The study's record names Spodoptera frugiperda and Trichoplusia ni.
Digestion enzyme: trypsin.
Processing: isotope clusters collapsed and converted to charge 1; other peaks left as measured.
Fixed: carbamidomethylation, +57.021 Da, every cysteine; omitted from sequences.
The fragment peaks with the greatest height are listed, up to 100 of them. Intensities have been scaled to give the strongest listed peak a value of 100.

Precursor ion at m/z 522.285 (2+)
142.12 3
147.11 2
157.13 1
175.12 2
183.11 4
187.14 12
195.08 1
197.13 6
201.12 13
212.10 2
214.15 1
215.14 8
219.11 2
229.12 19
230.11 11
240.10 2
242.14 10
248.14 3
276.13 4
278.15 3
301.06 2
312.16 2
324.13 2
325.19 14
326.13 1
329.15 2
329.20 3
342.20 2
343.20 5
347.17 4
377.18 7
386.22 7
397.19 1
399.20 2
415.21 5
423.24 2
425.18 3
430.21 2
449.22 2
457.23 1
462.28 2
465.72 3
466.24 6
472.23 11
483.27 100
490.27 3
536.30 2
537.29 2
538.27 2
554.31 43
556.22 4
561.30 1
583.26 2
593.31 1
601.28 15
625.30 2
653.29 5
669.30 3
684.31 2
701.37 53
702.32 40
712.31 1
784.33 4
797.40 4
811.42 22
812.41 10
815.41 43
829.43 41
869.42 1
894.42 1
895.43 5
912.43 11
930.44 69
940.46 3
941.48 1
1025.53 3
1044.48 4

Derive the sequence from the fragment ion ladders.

Precursor at m/z 522.285 and 2+, hence neutral mass 1042.555 Da.

Take water plus a proton (19.018) as the start and read the y series from the C-terminus:
y1 175.12: +156.10 = R
y3 329.20: +154.08 = a gap that fits G + P (order open)
y4 386.22: +57.02 = G
y5 483.27: +97.05 = P
y6 554.31: +71.04 = A
y7 701.37: +147.06 = F
y8 829.43: +128.06 = Q
Step from the last y ion to MH+: 214.13 = a gap that fits L/I + T (order open)

Reading the b ions from the N-terminus, with a proton (1.007) as the start:
b2 215.14: +214.13 = a gap that fits L/I + T (order open)
b3 343.20: +128.06 = Q
b4 490.27: +147.07 = F
b5 561.30: +71.03 = A

These singly charged ions give only part of the sequence: [214.13 Da]QFAPG[154.08 Da]R.

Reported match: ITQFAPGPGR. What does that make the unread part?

214.13 = IT (calculated 214.132)
154.08 = PG (calculated 154.074)
Its calculated mass is 1042.556 Da, and the precursor gives 1042.555.

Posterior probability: 99%
Matched peaks:
y5	483.27
y7	701.37
y6	554.31
y8	829.43
b3-H2O	325.19
a2	187.14
int TQ	230.11
y8-NH3	812.41
y5++	242.14
b2	215.14
int TQF	377.18
y4	386.22
y5-NH3	466.24
b2-H2O	197.13
b3	343.20
int QF	276.13
int QFA	347.17
int QF-CO	248.14
b4	490.27
y3	329.20
y3-NH3	312.16
int GPG	212.10
a4	462.28
y1	175.12
int FA	219.11
b5	561.30